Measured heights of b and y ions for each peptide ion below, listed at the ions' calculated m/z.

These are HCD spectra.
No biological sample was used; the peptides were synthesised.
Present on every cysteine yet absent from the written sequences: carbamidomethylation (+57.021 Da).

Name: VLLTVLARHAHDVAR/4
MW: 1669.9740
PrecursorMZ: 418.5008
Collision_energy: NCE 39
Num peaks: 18
175.1190 100 y1+
213.1598 24 b2+
246.1561 9 y2+
299.1588 15 y5++
334.6774 4 y6++
345.2245 100 y3+
403.2068 11 y7++
415.5705 3 y11+++
460.2514 36 y4+
481.2574 9 y8++
516.7759 32 y9++
573.3180 92 y10++
597.3104 28 y5+
622.8522 65 y11++
668.3475 27 y6+
673.3760 95 y12++
729.9180 9 y13++
805.4064 36 y7+

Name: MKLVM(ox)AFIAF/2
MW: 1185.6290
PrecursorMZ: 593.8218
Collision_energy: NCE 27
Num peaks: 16
166.0863 100 y1+
237.1234 68 y2+
260.1427 4 b2+
345.6875 2 b6++
350.2074 4 y3+
373.2268 2 b3+
419.2217 16 b7++
472.2952 6 b4+
475.7637 12 b8++
497.2758 5 y4+
511.2823 7 b9++
619.3306 8 b5+
690.3677 14 b6+
837.4362 57 b7+
950.5202 84 b8+
1021.5573 54 b9+

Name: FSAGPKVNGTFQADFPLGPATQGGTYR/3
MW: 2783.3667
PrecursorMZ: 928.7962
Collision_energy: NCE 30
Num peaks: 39
175.1190 7 y1+
235.1077 6 b2+
338.1823 4 y2+
363.1663 1 b4+
475.7382 16 y9++
480.2509 4 b10++
496.2514 5 y4+
504.2489 12 y10++
553.2729 19 y5+
553.7851 4 b11++
560.7909 1 y11++
588.3140 2 b6+
609.3173 61 y12++
617.8144 13 b12++
653.3329 7 b13++
681.3315 14 y6+
682.8515 16 y13++
687.3824 9 b7+
710.8464 17 b14++
775.8835 2 y15++
782.3792 18 y7+
784.3806 7 b15++
801.4254 10 b8+
853.4163 7 y8+
858.4468 2 b9+
950.4690 85 y9+
959.4945 19 b10+
1007.4905 89 y10+
1106.5629 18 b11+
1116.5579 2 b22++
1120.5746 28 y11+
1217.6273 100 y12+
1234.6215 6 b12+
1305.6586 4 b13+
1364.6957 12 y13+
1420.6855 14 b14+
1479.7227 8 y14+
1550.7598 6 y15+
1567.7540 11 b15+

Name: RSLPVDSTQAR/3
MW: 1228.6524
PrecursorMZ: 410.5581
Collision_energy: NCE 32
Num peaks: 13
175.1190 7 y1+
227.6423 7 b4++
244.1404 4 b2+
246.1561 5 y2+
357.2245 100 b3+
374.2146 10 y3+
454.2773 1 b4+
475.2623 9 y4+
553.3456 9 b5+
562.2944 20 y5+
668.3726 10 b6+
677.3213 31 y6+
776.3897 2 y7+

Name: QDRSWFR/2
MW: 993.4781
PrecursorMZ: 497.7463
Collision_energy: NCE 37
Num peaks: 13
175.1190 100 y1+
244.0928 5 b2+
322.1874 45 y2+
337.1562 2 b5++
376.2036 77 y5++
400.1939 12 b3+
410.6905 1 b6++
433.7170 7 y6++
487.2259 12 b4+
508.2667 35 y3+
595.2987 61 y4+
673.3052 27 b5+
820.3737 19 b6+

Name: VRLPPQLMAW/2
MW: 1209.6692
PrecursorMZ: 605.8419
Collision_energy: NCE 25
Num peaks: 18
205.0972 82 y1+
256.1768 8 b2+
276.1343 77 y2+
346.2161 12 b6++
369.2609 13 b3+
402.7581 95 b7++
407.1747 13 y3+
466.3136 5 b4+
468.2784 50 b8++
503.7970 60 b9++
520.2588 5 y4+
691.4250 36 b6+
745.3702 5 y6+
804.5090 76 b7+
842.4229 15 y7+
935.5495 97 b8+
955.5070 9 y8+
1006.5866 100 b9+

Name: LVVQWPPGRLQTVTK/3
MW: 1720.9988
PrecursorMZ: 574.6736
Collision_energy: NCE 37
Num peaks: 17
147.1128 20 y1+
213.1598 68 b2+
248.1605 34 y2+
312.2282 7 b3+
347.2289 4 y3+
448.2766 4 y4+
500.3009 25 y9++
548.8273 100 y10++
641.8669 22 y11++
689.4192 2 y6+
705.8962 3 y12++
755.4304 5 y13++
804.9647 2 y14++
902.5418 5 y8+
999.5945 62 y9+
1096.6473 84 y10+
1282.7267 12 y11+

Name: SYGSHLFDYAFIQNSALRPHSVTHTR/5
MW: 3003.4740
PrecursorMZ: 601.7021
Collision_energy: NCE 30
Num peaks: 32
175.1190 9 y1+
207.1164 2 y3++
251.1026 12 b2+
308.1241 1 b3+
350.6905 2 y6++
413.2256 2 y3+
454.2009 1 b8++
492.5991 2 y13+++
514.2732 8 y4+
532.2150 4 b5+
535.2852 12 y14+++
535.7325 2 b9++
545.7969 6 y9++
572.9799 17 y15+++
602.3389 76 y10++
613.3416 3 y5+
622.0027 10 y16+++
637.8574 22 y11++
645.2991 6 b6+
645.6818 4 y17+++
681.3735 35 y12++
700.3737 8 y6+
738.3950 100 y13++
792.3675 5 b7+
802.4242 87 y14++
858.9662 23 y15++
907.3945 23 b8+
932.5004 10 y16++
934.4854 10 y8+
1070.4578 10 b9+
1141.4949 14 b10+
1288.5634 3 b11+

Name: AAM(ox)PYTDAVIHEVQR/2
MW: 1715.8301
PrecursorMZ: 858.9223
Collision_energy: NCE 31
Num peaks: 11
175.1190 20 y1+
290.1169 20 b3+
668.3475 30 y5+
714.3675 100 y12++
781.4315 40 y6+
787.8852 30 y13++
880.4999 20 y7+
951.5370 20 y8+
1066.5640 30 y9+
1167.6117 30 y10+
1427.7278 90 y12+